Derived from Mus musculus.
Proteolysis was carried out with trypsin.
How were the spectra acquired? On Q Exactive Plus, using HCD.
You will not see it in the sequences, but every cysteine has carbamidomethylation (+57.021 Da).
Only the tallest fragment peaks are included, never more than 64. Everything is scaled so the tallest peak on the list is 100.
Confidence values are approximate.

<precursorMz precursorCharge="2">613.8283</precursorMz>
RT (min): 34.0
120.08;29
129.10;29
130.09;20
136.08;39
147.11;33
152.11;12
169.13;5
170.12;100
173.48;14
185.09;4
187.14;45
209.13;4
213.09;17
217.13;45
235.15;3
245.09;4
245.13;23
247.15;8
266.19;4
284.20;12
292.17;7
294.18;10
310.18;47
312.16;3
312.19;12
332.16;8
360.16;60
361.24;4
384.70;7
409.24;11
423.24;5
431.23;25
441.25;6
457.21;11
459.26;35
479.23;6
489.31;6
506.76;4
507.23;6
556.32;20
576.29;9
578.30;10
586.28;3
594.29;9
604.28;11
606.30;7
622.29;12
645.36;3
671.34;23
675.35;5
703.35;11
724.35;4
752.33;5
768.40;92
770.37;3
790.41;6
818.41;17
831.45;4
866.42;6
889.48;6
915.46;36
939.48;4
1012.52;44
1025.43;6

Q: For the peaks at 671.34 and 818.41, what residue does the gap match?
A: The step is 147.07; phenylalanine (F) has residue mass 147.07 and matches it.

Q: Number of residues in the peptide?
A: 9 residues long.

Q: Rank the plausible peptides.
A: K[hydroxyisobutyryl]PFPDFVYK (0.90)

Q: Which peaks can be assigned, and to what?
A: 120.08 is immonium F, 129.10 is y1-H2O, 130.09 is y1-NH3, 136.08 is immonium Y, 147.11 is y1, 185.09 is PD-CO internal, 187.14 is a1, 213.09 is PD internal, 217.13 is PF-CO internal, 245.13 is PF internal, 247.15 is FV internal, 284.20 is a2, 292.17 is y2-H2O, 294.18 is b2-H2O, 310.18 is y2, 312.19 is b2, 360.16 is FPD internal, 384.70 is y6^2+, 409.24 is y3, 441.25 is b3-H2O, 457.21 is PFPD internal, 459.26 is b3, 506.76 is y8^2+, 507.23 is FPDF internal, 556.32 is b4, 604.28 is PFPDF internal, 622.29 is PDFVY internal, 671.34 is b5, 703.35 is PFPDFV internal, 768.40 is y6, 818.41 is b6, 915.46 is y7, 1012.52 is y8

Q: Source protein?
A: Dihydropyrimidinase-related protein 2 (Dpysl2, O08553), residues 472 to 480.

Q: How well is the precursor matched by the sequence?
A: Error +3.0 ppm vs. calculated m/z 613.8264.

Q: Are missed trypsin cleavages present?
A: Missed cleavages: none.